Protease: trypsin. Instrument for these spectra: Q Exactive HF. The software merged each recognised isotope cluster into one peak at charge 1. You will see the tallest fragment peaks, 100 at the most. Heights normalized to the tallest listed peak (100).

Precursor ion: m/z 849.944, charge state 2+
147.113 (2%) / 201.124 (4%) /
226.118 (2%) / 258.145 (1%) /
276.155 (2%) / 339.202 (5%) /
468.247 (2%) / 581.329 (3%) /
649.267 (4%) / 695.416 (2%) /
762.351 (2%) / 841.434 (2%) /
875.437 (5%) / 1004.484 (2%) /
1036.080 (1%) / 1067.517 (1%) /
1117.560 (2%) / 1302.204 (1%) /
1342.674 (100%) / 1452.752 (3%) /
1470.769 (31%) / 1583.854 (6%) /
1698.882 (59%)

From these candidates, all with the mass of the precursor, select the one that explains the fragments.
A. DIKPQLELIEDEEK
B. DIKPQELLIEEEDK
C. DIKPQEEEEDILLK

(A)
Ion types: b and y; matched: 11 for A, 8 for B and 5 for C.

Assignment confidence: 99%
Fragment annotation:
y1+: 147.113
a2+: 201.124
int PQ: 226.118
y2-H2O+: 258.145
y2+: 276.155
b3-H2O+: 339.202
int PQLE: 468.247
b10-H2O++: 581.329
y5+: 649.267
b6+: 695.416
y6+: 762.351
prec-NH3++: 841.434
y7+: 875.437
y8+: 1004.484
y9+: 1117.560
y11+: 1342.674
y12-H2O+: 1452.752
y12+: 1470.769
y13+: 1583.854
prec+: 1698.882